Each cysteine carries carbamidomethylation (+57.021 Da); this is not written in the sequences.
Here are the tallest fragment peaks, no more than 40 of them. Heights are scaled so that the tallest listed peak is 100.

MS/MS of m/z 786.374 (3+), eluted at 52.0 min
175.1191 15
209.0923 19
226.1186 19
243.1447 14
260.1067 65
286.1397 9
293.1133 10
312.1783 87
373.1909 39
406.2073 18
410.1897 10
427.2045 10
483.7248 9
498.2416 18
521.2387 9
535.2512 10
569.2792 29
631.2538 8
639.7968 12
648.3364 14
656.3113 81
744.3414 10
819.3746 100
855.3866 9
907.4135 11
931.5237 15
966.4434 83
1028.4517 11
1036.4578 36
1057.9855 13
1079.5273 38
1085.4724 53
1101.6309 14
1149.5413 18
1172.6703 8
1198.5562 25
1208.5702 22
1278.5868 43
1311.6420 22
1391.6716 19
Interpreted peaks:
m/z 175.1191: y1
m/z 226.1186: b2-NH3
m/z 243.1447: b2
m/z 293.1133: int YE
m/z 312.1783: y2
m/z 406.2073: b3
m/z 410.1897: y7++
m/z 427.2045: y3
m/z 483.7248: y8++
m/z 498.2416: y4
m/z 535.2512: b4
m/z 569.2792: y5
m/z 639.7968: b11++
m/z 648.3364: b5
m/z 656.3113: y6
m/z 819.3746: y7
m/z 855.3866: y15++
m/z 907.4135: b8
m/z 966.4434: y8
m/z 1036.4578: b9
m/z 1057.9855: y18++
m/z 1079.5273: y9
m/z 1149.5413: b10
m/z 1208.5702: y10
m/z 1278.5868: b11
m/z 1391.6716: b12
Peptide candidates:
1. NKYELSGDELELFYSAADHR: 0.99
Chemical formula: C104H153N27O36
Matched intensity: 71%
Backbone bonds with an ion: 16 of 19
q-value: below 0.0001
Source protein: Hemolysin expression modulator Hha (hha, A0A6L9JSC8)
Protein positions: 26-45
Measured neutral mass: 2356.100 Da
Likely interfering peptide: MQLIGGTWYGGEMK (2+, m/z 785.87): b2 260.1067, b3 373.1909, y5 521.2387, y9 1028.4517, y10 1085.4724, y11 1198.5562, y12 1311.6420

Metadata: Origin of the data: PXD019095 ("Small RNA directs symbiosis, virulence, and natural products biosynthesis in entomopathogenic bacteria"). Sample: Photorhabdus laumondii. Proteins were subjected to digestion with trypsin. Acquisition was done on Q Exactive.